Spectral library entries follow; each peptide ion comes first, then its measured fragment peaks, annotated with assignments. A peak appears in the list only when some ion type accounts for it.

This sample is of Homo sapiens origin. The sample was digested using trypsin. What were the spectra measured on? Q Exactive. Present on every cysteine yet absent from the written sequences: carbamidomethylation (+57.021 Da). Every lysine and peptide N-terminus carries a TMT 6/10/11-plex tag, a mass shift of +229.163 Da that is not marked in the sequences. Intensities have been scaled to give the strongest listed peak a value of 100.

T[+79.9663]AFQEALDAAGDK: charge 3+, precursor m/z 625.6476
peak(120.081, 59) "imm F";
peak(157.133, 10) "int(AL-CO)";
peak(159.076, 10) "int(DA-CO)";
peak(185.128, 10) "int(AL)";
peak(187.071, 7) "int(DA)";
peak(229.118, 17) "int(LD)";
peak(230.170, 92) "intact tag";
peak(240.097, 8) "int(QE-H2O)";
peak(258.108, 18) "int(QE)";
peak(276.134, 6) "int(FQ)";
peak(300.155, 14) "int(ALD)";
peak(310.187, 11) "y4++";
peak(376.275, 78) "y1";
peak(384.244, 40) "b2-H3PO4";
peak(411.185, 18) "b1";
peak(482.220, 26) "b2";
peak(491.302, 33) "y2";
peak(531.313, 18) "b3-H3PO4";
peak(548.323, 100) "y3";
peak(601.294, 23) "a3";
peak(619.360, 45) "y4";
peak(629.289, 85) "b3";
peak(690.398, 13) "y5";
peak(697.360, 8) "y11++";
peak(757.346, 46) "b4";
peak(788.412, 20) "b5-H3PO4";
peak(805.423, 26) "y6";
peak(859.452, 11) "b6-H3PO4";
peak(886.387, 34) "b5";
peak(918.504, 6) "y7";
peak(929.436, 6) "a6";
peak(957.428, 33) "b6"
Confidence: 99%

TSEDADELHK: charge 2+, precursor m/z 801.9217
peak(110.071, 14) "imm H";
peak(230.170, 100) "intact tag";
peak(303.222, 7) "a1";
peak(331.217, 11) "b1";
peak(376.275, 41) "y1";
peak(390.255, 2) "a2";
peak(418.251, 3) "b2";
peak(513.335, 14) "y2";
peak(519.295, 2) "a3";
peak(547.294, 3) "b3";
peak(626.422, 4) "y3";
peak(662.318, 16) "b4";
peak(733.358, 2) "b5";
peak(755.461, 3) "y4";
peak(848.380, 14) "b6";
peak(941.526, 3) "y6";
peak(949.435, 3) "a7";
peak(977.425, 10) "b7";
peak(1090.510, 2) "b8"
Confidence: 99%

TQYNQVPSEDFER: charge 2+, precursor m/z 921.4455
peak(112.086, 8) "imm R-NH3";
peak(120.081, 19) "imm F";
peak(136.075, 20) "imm Y";
peak(157.097, 8) "int(PS-CO)";
peak(158.092, 15) "y1-NH3";
peak(167.081, 9) "int(PS-H2O)";
peak(175.118, 78) "y1";
peak(185.091, 7) "int(PS)";
peak(230.169, 100) "intact tag";
peak(245.076, 4) "int(ED)";
peak(249.123, 8) "int(FE-CO)";
peak(277.117, 7) "int(FE)";
peak(278.113, 6) "int(YN)";
peak(296.122, 6) "int(PSE-H2O)";
peak(303.222, 14) "a1";
peak(304.161, 8) "y2";
peak(314.133, 5) "int(PSE)";
peak(331.217, 29) "b1";
peak(429.160, 19) "int(PSED)";
peak(431.282, 9) "a2";
peak(434.202, 4) "y3-NH3";
peak(441.266, 8) "b2-H2O";
peak(451.228, 60) "y3";
peak(459.275, 33) "b2";
peak(566.256, 16) "y4";
peak(576.231, 5) "int(PSEDF)";
peak(594.344, 14) "a3";
peak(622.339, 15) "b3";
peak(695.298, 4) "y5";
peak(708.382, 8) "a4";
peak(736.379, 35) "b4";
peak(836.444, 18) "a5";
peak(862.356, 11) "y7-NH3";
peak(864.438, 52) "b5";
peak(879.381, 41) "y7";
peak(935.514, 10) "a6";
peak(963.511, 14) "b6";
peak(978.448, 8) "y8";
peak(1089.487, 5) "y9-NH3";
peak(1106.515, 5) "y9";
peak(1203.522, 5) "y10-NH3";
peak(1220.551, 6) "y10";
peak(1383.623, 6) "y11"
Confidence: 99%